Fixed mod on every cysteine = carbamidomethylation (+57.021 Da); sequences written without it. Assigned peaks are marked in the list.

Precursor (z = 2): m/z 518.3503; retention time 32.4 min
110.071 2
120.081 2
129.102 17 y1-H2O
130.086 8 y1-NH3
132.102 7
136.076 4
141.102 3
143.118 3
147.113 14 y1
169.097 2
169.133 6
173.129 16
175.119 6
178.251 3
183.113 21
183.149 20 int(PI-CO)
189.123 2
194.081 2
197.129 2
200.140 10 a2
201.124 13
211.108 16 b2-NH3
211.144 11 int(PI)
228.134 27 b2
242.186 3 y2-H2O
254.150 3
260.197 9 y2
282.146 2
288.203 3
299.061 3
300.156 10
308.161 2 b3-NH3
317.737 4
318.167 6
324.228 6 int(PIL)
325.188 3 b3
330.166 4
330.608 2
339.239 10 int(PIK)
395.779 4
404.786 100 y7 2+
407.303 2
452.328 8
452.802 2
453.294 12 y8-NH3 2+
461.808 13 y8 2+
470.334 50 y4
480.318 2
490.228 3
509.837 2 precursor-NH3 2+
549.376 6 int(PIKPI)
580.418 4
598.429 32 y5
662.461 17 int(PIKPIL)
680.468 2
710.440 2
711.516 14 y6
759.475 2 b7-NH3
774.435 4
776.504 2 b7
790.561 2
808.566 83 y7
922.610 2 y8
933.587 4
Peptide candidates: {"LNPIKPILK": 0.99}
Theoretical neutral mass: 1034.6852 Da
Share of listed intensity explained: 74%
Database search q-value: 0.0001
Neutral mass: 1034.686 Da
Order not fixed by the main ion series: P6-I7

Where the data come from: Biological source: Moorella thermoacetica ATCC 39073. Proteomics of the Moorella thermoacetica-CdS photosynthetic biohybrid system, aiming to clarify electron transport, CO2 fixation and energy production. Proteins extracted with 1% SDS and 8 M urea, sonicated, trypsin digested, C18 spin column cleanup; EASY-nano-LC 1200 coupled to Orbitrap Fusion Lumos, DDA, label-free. Proteolytic enzyme: trypsin. Acquired on Orbitrap Fusion Lumos with HCD.